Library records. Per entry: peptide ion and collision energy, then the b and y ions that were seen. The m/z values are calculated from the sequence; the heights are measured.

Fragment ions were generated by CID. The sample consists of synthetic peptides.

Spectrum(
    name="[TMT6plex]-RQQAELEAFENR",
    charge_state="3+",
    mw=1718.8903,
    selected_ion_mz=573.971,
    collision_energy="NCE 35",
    ions=[(175.119, 20, "y1"), (257.669, 20, "b2 2+"), (283.140, 10, "y4 2+"), (289.162, 490, "y2"), (321.698, 50, "b3 2+"), (357.216, 60, "b4 2+"), (383.180, 10, "y6 2+"), (386.271, 30, "b1"), (418.204, 50, "y3"), (421.738, 380, "b5 2+"), (478.280, 150, "b6 2+"), (514.330, 30, "b2"), (542.801, 520, "b7 2+"), (565.273, 120, "y4"), (578.320, 200, "b8 2+"), (636.310, 310, "y5"), (642.388, 20, "b3"), (651.854, 290, "b9 2+"), (713.426, 20, "b4"), (716.375, 1000, "b10 2+"), (765.353, 220, "y6"), (773.397, 280, "b11 2+"), (842.468, 40, "b5"), (878.437, 150, "y7"), (955.552, 20, "b6"), (1007.479, 40, "y8"), (1078.516, 20, "y9"), (1084.595, 20, "b7"), (1155.632, 20, "b8")]
)

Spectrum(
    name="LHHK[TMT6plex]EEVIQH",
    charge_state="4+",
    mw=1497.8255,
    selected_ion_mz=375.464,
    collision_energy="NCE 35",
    ions=[(130.075, 8, "b3 3+"), (156.077, 237, "y1"), (194.608, 42, "b3 2+"), (199.113, 102, "y3 2+"), (248.648, 322, "y4 2+"), (251.150, 68, "b2"), (284.135, 144, "y2"), (292.175, 398, "b5 3+"), (313.169, 59, "y5 2+"), (335.189, 822, "b6 3+"), (368.212, 1000, "b7 3+"), (373.237, 8, "b4 2+"), (388.209, 17, "b3"), (397.219, 848, "y3"), (405.906, 169, "b8 3+"), (416.901, 195, "y8 3+"), (437.758, 237, "b5 2+"), (448.593, 237, "b9 3+"), (462.588, 687, "y9 3+"), (496.288, 220, "y4"), (502.280, 695, "b6 2+"), (551.814, 365, "b7 2+"), (556.319, 34, "y7 2+"), (608.356, 136, "b8 2+"), (624.849, 25, "y8 2+"), (625.330, 51, "y5"), (754.373, 17, "y6")]
)

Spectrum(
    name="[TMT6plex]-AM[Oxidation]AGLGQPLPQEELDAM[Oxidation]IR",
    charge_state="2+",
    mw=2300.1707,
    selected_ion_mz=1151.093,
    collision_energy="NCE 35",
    ions=[(506.276, 500, "y4"), (689.385, 167, "b5"), (874.465, 667, "b7"), (1084.602, 667, "b9"), (1217.583, 667, "y10"), (1427.720, 1000, "y12"), (1612.800, 333, "y14"), (1795.910, 500, "b15")]
)

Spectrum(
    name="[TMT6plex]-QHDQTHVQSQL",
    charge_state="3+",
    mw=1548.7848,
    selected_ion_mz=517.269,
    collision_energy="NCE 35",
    ions=[(248.147, 22, "b2 2+"), (260.160, 11, "y2"), (305.661, 33, "b3 2+"), (347.193, 33, "y3"), (369.690, 11, "b4 2+"), (475.251, 44, "y4"), (488.744, 89, "b6 2+"), (495.288, 44, "b2"), (538.278, 156, "b7 2+"), (602.307, 655, "b8 2+"), (610.315, 22, "b3"), (645.823, 211, "b9 2+"), (709.852, 1000, "b10 2+"), (711.378, 289, "y6")]
)

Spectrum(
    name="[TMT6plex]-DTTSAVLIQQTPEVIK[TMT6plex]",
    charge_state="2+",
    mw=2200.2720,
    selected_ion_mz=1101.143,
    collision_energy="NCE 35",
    ions=[(345.197, 30, "b1"), (376.276, 200, "y1"), (446.245, 40, "b2"), (489.360, 150, "y2"), (547.292, 50, "b3"), (588.428, 130, "y3"), (634.325, 120, "b4"), (699.432, 10, "y10 2+"), (705.362, 400, "b5"), (717.471, 30, "y4"), (804.430, 710, "b6"), (814.524, 1000, "y5"), (915.571, 480, "y6"), (917.514, 910, "b7"), (929.048, 10, "y15 2+"), (1030.598, 1000, "b8"), (1043.630, 300, "y7"), (1158.657, 350, "b9"), (1171.688, 590, "y8"), (1284.772, 500, "y9"), (1286.715, 380, "b10"), (1387.763, 520, "b11"), (1397.857, 600, "y10"), (1496.925, 190, "y11"), (1567.962, 70, "y12"), (1613.858, 70, "b13"), (1654.994, 70, "y13"), (1712.927, 120, "b14"), (1756.042, 30, "y14"), (1826.011, 190, "b15"), (1857.089, 70, "y15")]
)

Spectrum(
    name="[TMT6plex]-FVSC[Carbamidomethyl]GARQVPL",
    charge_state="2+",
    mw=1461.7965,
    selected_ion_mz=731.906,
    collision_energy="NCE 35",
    ions=[(229.155, 60, "y2"), (377.239, 110, "b1"), (476.307, 90, "b2"), (504.268, 140, "b7 2+"), (563.339, 40, "b3"), (568.298, 310, "b8 2+"), (612.383, 20, "y5"), (617.832, 1000, "b9 2+"), (666.358, 150, "b10 2+"), (683.420, 10, "y6"), (740.441, 30, "y7"), (780.391, 40, "b5"), (851.428, 60, "b6"), (900.472, 50, "y8"), (987.504, 170, "y9"), (1007.529, 30, "b7"), (1086.572, 150, "y10"), (1135.588, 20, "b8"), (1234.656, 170, "b9")]
)

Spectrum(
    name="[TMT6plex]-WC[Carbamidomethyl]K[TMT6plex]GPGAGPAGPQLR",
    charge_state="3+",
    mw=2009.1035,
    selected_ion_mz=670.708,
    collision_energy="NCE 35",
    ions=[(288.203, 20, "y2"), (369.716, 20, "y7 2+"), (398.227, 10, "y8 2+"), (416.262, 210, "y3"), (462.257, 10, "y10 2+"), (467.273, 270, "b3 2+"), (495.783, 270, "b4 2+"), (510.783, 50, "y11 2+"), (513.314, 80, "y4"), (539.294, 10, "y12 2+"), (544.310, 60, "b5 2+"), (570.336, 160, "y5"), (572.820, 320, "b6 2+"), (576.280, 110, "b2"), (608.339, 630, "b7 2+"), (636.850, 660, "b8 2+"), (641.373, 70, "y6"), (685.376, 50, "b9 2+"), (717.923, 220, "y13 2+"), (720.895, 470, "b10 2+"), (738.426, 370, "y7"), (749.405, 890, "b11 2+"), (795.447, 570, "y8"), (797.938, 1000, "y14 2+"), (861.961, 810, "b13 2+"), (866.484, 170, "y9"), (918.503, 420, "b14 2+"), (923.506, 120, "y10"), (933.538, 60, "b3"), (990.560, 80, "b4"), (1020.559, 240, "y11"), (1077.580, 290, "y12"), (1087.612, 10, "b5"), (1144.634, 20, "b6"), (1215.671, 40, "b7"), (1272.692, 40, "b8"), (1440.782, 10, "b10")]
)

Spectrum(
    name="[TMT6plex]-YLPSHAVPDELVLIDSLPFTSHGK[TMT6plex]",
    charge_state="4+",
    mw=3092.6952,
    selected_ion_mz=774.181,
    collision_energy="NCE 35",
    ions=[(285.682, 10, "y3 2+"), (334.857, 20, "y7 3+"), (376.276, 70, "y1"), (414.234, 300, "b5 2+"), (433.297, 110, "y2"), (439.905, 10, "y10 3+"), (449.753, 680, "b6 2+"), (499.287, 650, "b7 2+"), (501.782, 150, "y7 2+"), (506.318, 50, "b2"), (547.813, 20, "b8 2+"), (558.324, 30, "y8 2+"), (570.356, 60, "y3"), (586.012, 10, "y14 3+"), (601.840, 60, "y9 2+"), (603.370, 30, "b3"), (605.327, 80, "b9 2+"), (629.026, 10, "y15 3+"), (657.388, 90, "y4"), (659.354, 180, "y10 2+"), (667.368, 40, "y16 3+"), (669.848, 90, "b10 2+"), (690.402, 120, "b4"), (699.719, 230, "y17 3+"), (715.896, 130, "y11 2+"), (726.390, 180, "b11 2+"), (732.742, 70, "y18 3+"), (756.421, 120, "y19 3+"), (758.436, 130, "y5"), (802.107, 40, "y20 3+"), (821.972, 160, "y13 2+"), (827.461, 40, "b5"), (832.466, 240, "b13 2+"), (863.469, 20, "y22 3+"), (878.514, 60, "y14 2+"), (889.008, 50, "b14 2+"), (898.498, 60, "b6"), (901.164, 10, "y23 3+"), (905.504, 30, "y6"), (906.816, 40, "b23 3+"), (943.035, 40, "y15 2+"), (946.522, 30, "b15 2+"), (990.038, 40, "b16 2+"), (997.567, 180, "b7"), (1000.549, 40, "y16 2+"), (1002.557, 180, "y7"), (1046.580, 30, "b17 2+"), (1049.075, 1000, "y17 2+"), (1095.106, 30, "b18 2+"), (1098.609, 60, "y18 2+"), (1115.641, 10, "y8"), (1134.128, 50, "y19 2+"), (1202.673, 20, "y9"), (1219.164, 10, "b20 2+"), (1317.700, 30, "y10"), (1430.784, 20, "y11")]
)

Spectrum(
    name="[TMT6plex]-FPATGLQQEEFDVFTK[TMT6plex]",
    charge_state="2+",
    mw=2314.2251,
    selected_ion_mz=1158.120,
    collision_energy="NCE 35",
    ions=[(376.276, 169, "y1"), (377.239, 364, "b1"), (474.291, 52, "b2"), (477.323, 312, "y2"), (545.328, 130, "b3"), (624.392, 545, "y3"), (646.376, 195, "b4"), (703.398, 208, "b5"), (723.460, 1000, "y4"), (750.383, 13, "y10 2+"), (806.925, 13, "y11 2+"), (816.482, 273, "b6"), (838.487, 299, "y5"), (885.959, 26, "y13 2+"), (944.540, 247, "b7"), (970.004, 883, "y15 2+"), (985.556, 416, "y6"), (1072.599, 169, "b8"), (1114.598, 377, "y7"), (1201.641, 195, "b9"), (1243.641, 299, "y8"), (1330.684, 221, "b10"), (1371.699, 169, "y9"), (1477.752, 130, "b11"), (1499.758, 208, "y10"), (1592.779, 675, "b12"), (1612.842, 65, "y11"), (1669.864, 299, "y12"), (1691.848, 234, "b13"), (1770.911, 117, "y13"), (1838.916, 130, "b14"), (1841.948, 52, "y14"), (1939.001, 701, "y15"), (1939.964, 597, "b15")]
)

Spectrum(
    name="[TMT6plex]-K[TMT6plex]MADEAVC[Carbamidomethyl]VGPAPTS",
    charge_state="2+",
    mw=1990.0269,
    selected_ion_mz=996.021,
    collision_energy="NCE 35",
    ions=[(304.150, 60, "y3"), (472.240, 50, "y5"), (529.262, 140, "y6"), (587.428, 30, "b1"), (602.344, 70, "b7 2+"), (628.330, 50, "y7"), (682.359, 200, "b8 2+"), (718.469, 30, "b2"), (731.894, 300, "b9 2+"), (760.404, 380, "b10 2+"), (788.361, 110, "y8"), (789.506, 50, "b3"), (808.931, 110, "b11 2+"), (844.449, 1000, "b12 2+"), (887.429, 20, "y9"), (892.976, 10, "b13 2+"), (904.533, 150, "b4"), (943.499, 250, "b14 2+"), (1033.575, 30, "b5"), (1087.509, 20, "y11"), (1104.612, 70, "b6"), (1202.536, 10, "y12"), (1203.681, 310, "b7"), (1273.573, 20, "y13"), (1363.711, 120, "b8"), (1462.780, 440, "b9"), (1519.801, 170, "b10"), (1687.891, 110, "b12")]
)

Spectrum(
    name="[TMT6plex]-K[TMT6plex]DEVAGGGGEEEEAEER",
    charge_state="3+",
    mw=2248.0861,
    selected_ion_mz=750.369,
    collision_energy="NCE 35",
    ions=[(294.218, 50, "b1 2+"), (304.162, 300, "y2"), (351.731, 970, "b2 2+"), (416.252, 910, "b3 2+"), (433.204, 50, "y3"), (465.787, 590, "b4 2+"), (501.305, 580, "b5 2+"), (504.241, 350, "y4"), (529.816, 360, "b6 2+"), (558.327, 290, "b7 2+"), (567.731, 10, "y10 2+"), (586.837, 240, "b8 2+"), (587.428, 140, "b1"), (596.242, 30, "y11 2+"), (615.348, 220, "b9 2+"), (624.752, 30, "y12 2+"), (633.284, 230, "y5"), (660.271, 30, "y13 2+"), (679.869, 540, "b10 2+"), (702.455, 150, "b2"), (709.805, 20, "y14 2+"), (762.326, 150, "y6"), (774.326, 20, "y15 2+"), (808.912, 550, "b12 2+"), (831.498, 40, "b3"), (873.433, 850, "b13 2+"), (891.369, 210, "y7"), (908.952, 370, "b14 2+"), (930.566, 120, "b4"), (973.473, 1000, "b15 2+"), (1001.603, 140, "b5"), (1020.412, 50, "y8"), (1037.995, 500, "b16 2+"), (1058.625, 60, "b6"), (1077.433, 130, "y9"), (1115.646, 50, "b7"), (1134.455, 140, "y10"), (1191.476, 160, "y11"), (1229.689, 20, "b9"), (1248.497, 400, "y12"), (1319.535, 260, "y13"), (1358.732, 10, "b10"), (1418.603, 70, "y14"), (1547.646, 150, "y15"), (1662.672, 10, "y16")]
)

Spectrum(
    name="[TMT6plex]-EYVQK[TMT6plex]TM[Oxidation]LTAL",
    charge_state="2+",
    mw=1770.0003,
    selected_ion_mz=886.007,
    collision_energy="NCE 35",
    ions=[(359.213, 80, "b1"), (511.810, 10, "y7 2+"), (522.276, 100, "b2"), (553.834, 60, "b5 2+"), (604.358, 140, "b6 2+"), (621.345, 120, "b3"), (677.876, 300, "b7 2+"), (734.418, 440, "b8 2+"), (749.403, 70, "b4"), (784.942, 740, "b9 2+"), (820.460, 1000, "b10 2+"), (1022.612, 50, "y7"), (1106.661, 80, "b5"), (1150.670, 70, "y8"), (1207.709, 30, "b6"), (1249.739, 30, "y9"), (1354.744, 10, "b7"), (1412.802, 40, "y10")]
)

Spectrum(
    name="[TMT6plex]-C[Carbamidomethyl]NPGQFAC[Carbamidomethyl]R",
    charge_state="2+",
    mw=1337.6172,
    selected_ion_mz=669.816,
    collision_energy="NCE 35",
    ions=[(390.201, 367, "b1"), (406.187, 67, "y3"), (504.244, 700, "b2"), (553.255, 100, "y4"), (601.297, 67, "b3"), (658.318, 100, "b4"), (681.314, 33, "y5"), (738.335, 100, "y6"), (786.377, 367, "b5"), (835.388, 1000, "y7"), (933.445, 233, "b6"), (949.431, 467, "y8"), (1004.482, 333, "b7"), (1164.513, 200, "b8")]
)

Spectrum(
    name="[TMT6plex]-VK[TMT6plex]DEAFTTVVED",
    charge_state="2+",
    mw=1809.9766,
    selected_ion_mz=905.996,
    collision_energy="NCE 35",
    ions=[(329.239, 10, "b1"), (574.839, 40, "b6 2+"), (625.363, 130, "b7 2+"), (663.320, 10, "y6"), (675.887, 480, "b8 2+"), (686.497, 20, "b2"), (725.421, 770, "b9 2+"), (741.880, 20, "y11 2+"), (774.956, 1000, "b10 2+"), (801.523, 150, "b3"), (810.388, 20, "y7"), (839.477, 760, "b11 2+"), (930.566, 30, "b4"), (1001.603, 50, "b5"), (1010.468, 10, "y9"), (1148.672, 60, "b6"), (1249.719, 20, "b7"), (1350.767, 20, "b8"), (1449.835, 20, "b9"), (1482.753, 10, "y11")]
)